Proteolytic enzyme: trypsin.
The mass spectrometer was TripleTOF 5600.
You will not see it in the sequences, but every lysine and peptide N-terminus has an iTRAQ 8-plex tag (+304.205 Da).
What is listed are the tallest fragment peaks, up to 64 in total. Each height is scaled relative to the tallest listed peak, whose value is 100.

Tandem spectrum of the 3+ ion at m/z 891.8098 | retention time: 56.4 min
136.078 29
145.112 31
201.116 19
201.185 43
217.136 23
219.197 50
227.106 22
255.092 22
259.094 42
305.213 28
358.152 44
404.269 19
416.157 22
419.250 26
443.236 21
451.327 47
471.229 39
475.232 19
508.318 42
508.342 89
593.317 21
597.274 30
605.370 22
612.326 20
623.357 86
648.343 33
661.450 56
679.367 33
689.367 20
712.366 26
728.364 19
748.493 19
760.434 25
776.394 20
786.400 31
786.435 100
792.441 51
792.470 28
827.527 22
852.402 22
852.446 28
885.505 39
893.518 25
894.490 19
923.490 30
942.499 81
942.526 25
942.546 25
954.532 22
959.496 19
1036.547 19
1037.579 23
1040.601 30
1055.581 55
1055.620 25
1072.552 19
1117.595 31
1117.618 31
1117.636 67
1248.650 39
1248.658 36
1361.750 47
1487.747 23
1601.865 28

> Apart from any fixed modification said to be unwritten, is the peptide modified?
Yes, report oxidation on M2 and deamidation on N17.

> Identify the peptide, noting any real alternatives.
NM(+15.99)IIVPEMIGSIIGVYN(+0.98)GK
Conf.: 95%

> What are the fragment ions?
136.078 = imm Y, 305.213 = cleaved tag, 419.250 = b(1), 451.327 = y(1), 471.229 = internal PEMI, 508.342 = y(2), 623.357 = y(3), 679.367 = b(3), 786.435 = y(4), 792.470 = b(4), 885.505 = y(5), 942.526 = y(6), 1055.620 = y(7), 1117.618 = b(7), 1248.658 = b(8), 1361.750 = b(9), 1601.865 = b(12)-NH3

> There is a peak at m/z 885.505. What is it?
m/z 885.505 is labelled y(5), which refers to the last 5 residues (VYNGK), charge 1+.